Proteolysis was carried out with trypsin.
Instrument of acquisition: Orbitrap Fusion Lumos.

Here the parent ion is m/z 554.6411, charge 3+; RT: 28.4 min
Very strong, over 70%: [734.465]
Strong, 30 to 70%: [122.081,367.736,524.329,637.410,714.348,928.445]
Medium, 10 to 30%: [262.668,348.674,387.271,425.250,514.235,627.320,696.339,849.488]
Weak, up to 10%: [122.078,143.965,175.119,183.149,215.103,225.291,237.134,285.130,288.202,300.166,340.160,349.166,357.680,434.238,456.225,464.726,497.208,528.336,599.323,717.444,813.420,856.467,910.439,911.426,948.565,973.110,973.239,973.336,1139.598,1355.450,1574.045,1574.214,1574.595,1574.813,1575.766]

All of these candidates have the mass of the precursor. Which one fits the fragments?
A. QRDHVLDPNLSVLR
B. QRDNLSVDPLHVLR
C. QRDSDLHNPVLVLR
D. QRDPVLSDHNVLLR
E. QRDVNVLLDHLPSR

B
Count of matched b and y ions: 3 for A, 18 for B, 3 for C, 3 for D and 1 for E.

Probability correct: 0.99
Marked peaks: 734.465 [y6], 524.329 [y4], 928.445 [b8], 367.736 [y6^2], 637.410 [y5], 714.348 [b6], 387.271 [y3], 849.488 [y7], 696.339 [b6-H2O], 262.668 [y4^2], 627.320 [b5], 514.235 [b4], 348.674 [b6-H2O^2], 425.250 [y7^2], 911.426 [b8-NH3], 813.420 [b7], 357.680 [b6^2], 910.439 [b8-H2O], 464.726 [b8^2], 237.134 [int(HV)], 175.119 [y1], 948.565 [y8], 599.323 [a5], 215.103 [int(VD)], 717.444 [y6-NH3], 497.208 [b4-NH3], 349.166 [b6-NH3^2], 288.202 [y2]